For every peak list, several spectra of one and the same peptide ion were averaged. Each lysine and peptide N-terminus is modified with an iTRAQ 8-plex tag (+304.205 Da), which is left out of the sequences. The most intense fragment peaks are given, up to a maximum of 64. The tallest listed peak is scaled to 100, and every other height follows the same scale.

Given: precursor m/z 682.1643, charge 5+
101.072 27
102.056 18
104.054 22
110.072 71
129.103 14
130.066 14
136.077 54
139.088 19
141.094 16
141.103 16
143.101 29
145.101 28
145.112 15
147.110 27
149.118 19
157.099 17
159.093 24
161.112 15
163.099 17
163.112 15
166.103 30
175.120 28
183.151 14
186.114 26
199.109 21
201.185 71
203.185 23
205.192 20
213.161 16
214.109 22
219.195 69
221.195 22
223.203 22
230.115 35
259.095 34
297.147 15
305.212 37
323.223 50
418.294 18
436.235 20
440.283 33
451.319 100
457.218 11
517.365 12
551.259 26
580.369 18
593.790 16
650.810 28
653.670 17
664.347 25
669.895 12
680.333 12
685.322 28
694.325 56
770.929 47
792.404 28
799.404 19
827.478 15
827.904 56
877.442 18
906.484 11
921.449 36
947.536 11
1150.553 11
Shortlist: {"QGHISPGVYARAFLEGRLTQEQLDNFR": "90%"}
Molecular formula: C144[13C]7H236N45[15N]O44
Monoisotopic mass: 3405.7849 Da
Explained intensity: 23%
Bond coverage: 8 of 26
Protein's organism: Escherichia coli
Peak annotations: 175.120 = y1, 436.235 = y3, 551.259 = y4, 664.347 = y5, 792.404 = y6, 921.449 = y7, 1150.553 = y9, 827.478 = b5, 101.072 = imm. Q, 102.056 = imm. E, 110.072 = imm. H, 136.077 = imm. Y, 305.212 = cleaved tag

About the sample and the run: Sample origin: Escherichia coli. Peptide fragmentation: HCD.